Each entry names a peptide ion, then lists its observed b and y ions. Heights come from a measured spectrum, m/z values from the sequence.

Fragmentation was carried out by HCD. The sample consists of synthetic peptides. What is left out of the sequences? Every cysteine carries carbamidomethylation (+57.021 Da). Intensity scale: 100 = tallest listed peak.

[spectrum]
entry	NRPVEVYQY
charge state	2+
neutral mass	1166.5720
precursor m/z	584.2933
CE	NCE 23
MZ, int (%), assignment
182.081, 20, y1
271.151, 8, b2
298.661, 1, b5++
310.140, 22, y2
348.195, 10, b6++
429.727, 21, b7++
467.272, 5, b4
473.203, 11, y3
493.756, 30, b8++
572.271, 2, y4
596.315, 23, b5
695.383, 100, b6
701.314, 1, y5
858.447, 65, b7
897.435, 5, y7
986.505, 33, b8

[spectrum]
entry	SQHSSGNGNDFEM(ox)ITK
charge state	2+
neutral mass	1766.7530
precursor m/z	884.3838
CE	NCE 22
MZ, int (%), assignment
248.160, 7, y2
353.157, 14, b3
440.189, 14, b4
508.280, 10, y4
527.221, 5, b5
698.285, 7, b7
760.807, 6, b14++
776.838, 100, y14++
784.391, 8, y6
811.331, 6, b15++
1070.482, 9, y9
1241.547, 14, y11
1328.579, 12, y12
1415.611, 26, y13
1520.607, 6, b14
1552.670, 8, y14

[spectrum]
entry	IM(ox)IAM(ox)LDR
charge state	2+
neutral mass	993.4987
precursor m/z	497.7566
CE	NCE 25
MZ, int (%), assignment
175.119, 7, y1
261.127, 50, b2
290.146, 3, y2
367.697, 3, y6++
374.211, 12, b3
403.230, 4, y3
441.215, 26, y7++
445.248, 3, b4
550.265, 9, y4
592.283, 1, b5
621.302, 45, y5
734.387, 100, y6
881.422, 17, y7

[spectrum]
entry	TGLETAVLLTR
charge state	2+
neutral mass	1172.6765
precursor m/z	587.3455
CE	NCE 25
MZ, int (%), assignment
159.076, 14, b2
175.119, 5, y1
272.160, 40, b3
276.167, 17, y2
387.248, 1, y7++
389.251, 25, y3
401.203, 35, b4
451.769, 2, y8++
502.251, 10, b5
502.335, 47, y4
508.311, 11, y9++
573.288, 13, b6
601.403, 55, y5
672.440, 51, y6
773.488, 100, y7
785.440, 6, b8
898.524, 3, b9
902.531, 74, y8
1015.615, 8, y9
1072.636, 5, y10

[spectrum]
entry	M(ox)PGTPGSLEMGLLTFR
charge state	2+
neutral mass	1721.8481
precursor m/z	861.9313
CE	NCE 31
MZ, int (%), assignment
175.119, 5, y1
245.095, 17, b2
302.117, 7, b3
322.187, 2, y2
403.165, 21, b4
423.235, 5, y3
536.319, 4, y4
649.403, 2, y5
660.853, 20, y12++
706.425, 10, y6
711.376, 3, y13++
788.414, 4, y15++
837.465, 13, y7
966.508, 15, y8
1079.592, 7, y9
1166.624, 7, y10
1223.645, 12, y11
1320.698, 100, y12
1421.746, 8, y13
1478.767, 9, y14
1575.820, 3, y15

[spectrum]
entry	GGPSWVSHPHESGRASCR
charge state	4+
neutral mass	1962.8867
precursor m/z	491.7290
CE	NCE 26
MZ, int (%), assignment
115.050, 8, b2
212.103, 2, b3
299.135, 5, b4
386.181, 35, y10+++
397.190, 5, y7++
431.867, 10, y11+++
460.878, 25, y12+++
461.712, 2, y8++
485.214, 2, b5
493.901, 58, y13+++
530.241, 8, y9++
555.927, 88, y14+++
578.767, 62, y10++
584.938, 100, y15+++
617.289, 38, y16+++
647.297, 8, y11++
690.813, 30, y12++
740.347, 15, y13++

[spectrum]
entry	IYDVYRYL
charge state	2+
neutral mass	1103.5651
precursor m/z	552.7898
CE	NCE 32
MZ, int (%), assignment
132.102, 1, y1
277.155, 8, b2
295.165, 2, y2
392.182, 10, b3
451.266, 5, y3
614.330, 23, y4
713.398, 32, y5
810.414, 2, b6
828.425, 100, y6
973.478, 1, b7
991.488, 46, y7